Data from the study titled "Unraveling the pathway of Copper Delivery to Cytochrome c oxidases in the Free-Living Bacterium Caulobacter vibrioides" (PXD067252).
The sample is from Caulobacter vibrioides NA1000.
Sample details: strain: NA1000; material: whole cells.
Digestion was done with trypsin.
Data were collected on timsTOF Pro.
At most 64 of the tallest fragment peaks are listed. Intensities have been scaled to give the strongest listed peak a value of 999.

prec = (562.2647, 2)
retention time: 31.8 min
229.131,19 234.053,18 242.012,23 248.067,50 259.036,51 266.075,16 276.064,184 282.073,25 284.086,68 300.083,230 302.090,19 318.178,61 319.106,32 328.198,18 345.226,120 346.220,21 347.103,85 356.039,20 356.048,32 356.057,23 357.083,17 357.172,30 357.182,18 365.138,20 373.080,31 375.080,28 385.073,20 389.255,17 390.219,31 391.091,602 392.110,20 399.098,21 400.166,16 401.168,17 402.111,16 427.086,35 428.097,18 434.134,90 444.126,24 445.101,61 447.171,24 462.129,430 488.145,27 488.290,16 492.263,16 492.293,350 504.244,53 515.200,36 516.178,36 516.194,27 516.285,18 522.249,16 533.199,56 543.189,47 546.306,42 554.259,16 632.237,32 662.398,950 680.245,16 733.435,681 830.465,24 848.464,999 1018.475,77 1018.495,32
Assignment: DC(cam)DAVAFVAR (99%)
Mods: carbamidomethylation on C2 | Molecular formula: C47H74N14O16S | Calculated mass: 1122.5128 Da | Backbone bonds with an ion: 5 of 9 | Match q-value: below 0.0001 | Protein: Ribosome-binding ATPase YchF (ychF, A0A0H3C709) | Protein positions: 97-106 | Order not fixed by the main ion series: D1-C2, V5-A6, V8-R10
What each peak is:
229.131,19(y2-NH3) 234.053,18(?) 242.012,23(?) 248.067,50(a2) 259.036,51(?) 266.075,16(?) 276.064,184(b2) 282.073,25(?) 284.086,68(?) 300.083,230(?) 302.090,19(?) 318.178,61(?) 319.106,32(?) 328.198,18(y3-NH3) 345.226,120(y3) 346.220,21(?) 347.103,85(C(cam)DA internal) 356.039,20(?) 356.048,32(?) 356.057,23(?) 357.083,17(?) 357.172,30(?) 357.182,18(?) 365.138,20(?) 373.080,31(b3-H2O) 375.080,28(?) 385.073,20(?) 389.255,17(?) 390.219,31(?) 391.091,602(b3) 392.110,20(?) 399.098,21(?) 400.166,16(?) 401.168,17(?) 402.111,16(?) 427.086,35(?) 428.097,18(?) 434.134,90(a4) 444.126,24(?) 445.101,61(?) 447.171,24(?) 462.129,430(b4) 488.145,27(?) 488.290,16(?) 492.263,16(?) 492.293,350(y4) 504.244,53(?) 515.200,36(?) 516.178,36(?) 516.194,27(?) 516.285,18(?) 522.249,16(?) 533.199,56(?) 543.189,47(b5-H2O) 546.306,42(y5-NH3) 554.259,16(?) 632.237,32(b6) 662.398,950(y6) 680.245,16(?) 733.435,681(y7) 830.465,24(?) 848.464,999(y8) 1018.475,77(?) 1018.495,32(?)